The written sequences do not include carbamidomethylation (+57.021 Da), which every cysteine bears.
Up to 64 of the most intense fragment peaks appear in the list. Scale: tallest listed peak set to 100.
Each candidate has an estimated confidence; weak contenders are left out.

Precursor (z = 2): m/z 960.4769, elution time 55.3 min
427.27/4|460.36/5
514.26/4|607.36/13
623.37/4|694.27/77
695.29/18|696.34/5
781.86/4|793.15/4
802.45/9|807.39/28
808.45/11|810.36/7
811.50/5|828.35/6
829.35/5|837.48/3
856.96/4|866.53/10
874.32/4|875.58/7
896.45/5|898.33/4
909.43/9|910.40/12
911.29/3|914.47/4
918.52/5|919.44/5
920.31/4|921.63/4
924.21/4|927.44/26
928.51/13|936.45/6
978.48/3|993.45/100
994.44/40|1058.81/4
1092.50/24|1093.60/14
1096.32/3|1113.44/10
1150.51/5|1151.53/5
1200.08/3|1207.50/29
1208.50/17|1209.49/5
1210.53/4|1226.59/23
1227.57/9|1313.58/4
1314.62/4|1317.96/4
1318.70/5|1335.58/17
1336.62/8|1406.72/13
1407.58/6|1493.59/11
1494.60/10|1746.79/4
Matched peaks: 607.36: y5 | 694.27: y6 +S | 807.39: y7 +I | 936.45: y8 +E | 993.45: y9 +G | 1092.50: y10 +V | 1207.50: y11 +D | 1335.58: y12 +Q | 1406.72: y13 +A | 1493.59: y14 +S | 875.58: y16²⁺ +QQ | 427.27: b4 | 514.26: b5 +S | 828.35: b8 +AQD | 927.44: b9 +V | 1113.44: b11 +GE | 1226.59: b12 +I | 1313.58: b13 +S | 918.52: y8-H2O | 919.44: y8-NH3 | 802.45: y15-H2O²⁺ | 866.53: y16-H2O²⁺ | 810.36: b8-H2O | 909.43: b9-H2O | 910.40: b9-NH3 | 808.45: y7+i | 911.29: b9-NH3+i | 928.51: b9+i | 994.44: y9+i | 1093.60: y10+i | 1227.57: b12+i | 1336.62: y12+i | 1407.58: y13+i | 1494.60: y14+i
Shortlist:
  GLQQSAQDVGEISFDAVR | 0.99
Mods: none; Theoretical neutral mass: 1918.9385 Da; Share of listed intensity explained: 79%; Backbone bonds with an ion: 11 of 17; Protein: Inosine-5'-monophosphate dehydrogenase (C4B63_157g32, A0A2V2UN67); Position in protein: 457-474; Stretches of unproven order: G1-L2, F14-R18

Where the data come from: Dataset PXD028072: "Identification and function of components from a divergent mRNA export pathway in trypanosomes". Source organism: Trypanosoma cruzi Dm28c. Sample conditions: strain: Dm28c; genotype: wild type. The protease used was trypsin. What were the spectra measured on? LTQ Orbitrap XL ETD. The fragment scans are low resolution (about ±0.5 m/z).